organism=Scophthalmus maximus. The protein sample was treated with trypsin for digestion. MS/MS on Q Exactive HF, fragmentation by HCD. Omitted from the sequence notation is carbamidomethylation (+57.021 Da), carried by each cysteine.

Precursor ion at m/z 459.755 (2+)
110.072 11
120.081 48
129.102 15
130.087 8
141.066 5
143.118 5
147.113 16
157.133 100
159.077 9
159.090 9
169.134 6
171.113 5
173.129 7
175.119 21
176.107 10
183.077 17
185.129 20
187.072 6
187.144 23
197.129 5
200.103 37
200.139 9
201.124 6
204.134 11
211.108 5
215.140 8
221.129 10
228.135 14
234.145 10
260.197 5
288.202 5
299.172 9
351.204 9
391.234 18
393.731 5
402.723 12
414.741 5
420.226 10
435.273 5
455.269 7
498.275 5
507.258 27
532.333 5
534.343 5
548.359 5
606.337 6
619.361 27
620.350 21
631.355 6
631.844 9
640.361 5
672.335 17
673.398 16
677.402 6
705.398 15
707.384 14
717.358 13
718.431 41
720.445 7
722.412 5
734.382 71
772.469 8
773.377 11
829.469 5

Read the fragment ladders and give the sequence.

The precursor's neutral mass is 917.495 Da, given m/z 459.755 and charge 2+.

y series, C-terminal residue first, counted from water plus a proton (19.018):
y1 147.113: +128.095 = K
y2 234.145: +87.032 = S
y3 420.226: +186.081 = W
y4 507.258: +87.032 = S
y6 734.382: +227.124 = a gap (could be A + R, or L/I + N, or Q + V, in either order)
Subtract the last y ion from the whole peptide (MH+): 184.12 = a gap (could be A + L/I, in either order)

b ions read from the N-terminal end; the starting point is a proton (1.007):
b2 185.129: +184.122 = a gap (could be A + L/I, in either order)
b3 299.172: +114.043 = N

Given the precursor mass, the b ion at 299.172 and the y ion at 507.258 break bonds that are 113.08 apart: L/I

What the steps support is [184.122]NLSWSK; they leave the rest open. Each L may be isoleucine.

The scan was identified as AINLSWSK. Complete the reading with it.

AI weighs 184.121, for the gap of 184.122.
The whole peptide comes to 917.497 Da, against 917.495 measured.

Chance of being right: 99%
Matched peaks:
147.113,y1
234.145,y2
420.226,y3
507.258,y4
734.382,y6
185.129,b2
299.172,b3
129.102,y1-H2O
130.087,y1-NH3
717.358,y6-NH3
157.133,a2
159.090,W immonium